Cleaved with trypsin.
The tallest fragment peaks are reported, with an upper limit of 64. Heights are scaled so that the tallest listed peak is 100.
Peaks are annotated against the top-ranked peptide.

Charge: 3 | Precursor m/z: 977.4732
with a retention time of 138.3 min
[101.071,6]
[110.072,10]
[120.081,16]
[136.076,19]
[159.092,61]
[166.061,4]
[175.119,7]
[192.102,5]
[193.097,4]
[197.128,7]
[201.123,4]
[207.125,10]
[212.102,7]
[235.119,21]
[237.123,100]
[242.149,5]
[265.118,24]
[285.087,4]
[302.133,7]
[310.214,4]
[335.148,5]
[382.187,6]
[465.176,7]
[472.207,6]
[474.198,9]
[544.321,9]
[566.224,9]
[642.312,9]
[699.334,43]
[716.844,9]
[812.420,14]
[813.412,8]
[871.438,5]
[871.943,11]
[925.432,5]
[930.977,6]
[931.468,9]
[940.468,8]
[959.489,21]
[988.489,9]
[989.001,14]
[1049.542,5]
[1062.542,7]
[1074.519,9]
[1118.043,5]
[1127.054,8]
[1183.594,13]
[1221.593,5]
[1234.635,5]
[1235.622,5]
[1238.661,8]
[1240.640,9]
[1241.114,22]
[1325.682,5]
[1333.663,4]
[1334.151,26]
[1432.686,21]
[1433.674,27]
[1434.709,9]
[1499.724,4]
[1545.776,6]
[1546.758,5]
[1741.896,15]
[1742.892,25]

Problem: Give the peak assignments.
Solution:
y1 175.119
y2 335.148
y3 472.207
y5 642.312
y6 699.334
y7 812.420
y8 959.489
y9 1074.519
y10 1221.593
y12 1432.686
y12^2 716.844
y13 1545.776
y15 1741.896
y15^2 871.438
y17^2 988.489
y22^2 1333.663
b2 265.118
b4 566.224
y16-18^2 930.977
y16-17^2 931.468
y19-17^2 1118.043
a2 237.123
PV internal 197.128
PH-28 internal 207.125
PN internal 212.102
PH internal 235.119
PVL internal 310.214
FPH internal 382.187
YWD internal 465.176
PNFD internal 474.198
PHPVL internal 544.321
imm. H 110.072
imm. F 120.081
imm. Y 136.076
imm. W 159.092
y15 M+1 1742.892

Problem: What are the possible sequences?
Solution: TYWDLEFPHPVLPNFDFIGGLHC[Carbamidomethyl]R - firm

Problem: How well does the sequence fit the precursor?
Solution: The deviation from the calculated m/z of 977.4743 is -1.1 ppm.

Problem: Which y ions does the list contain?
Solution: y1, y2, y3, y5, y6, y7, y8, y9, y10, y12, y13, y15, y17 and y22.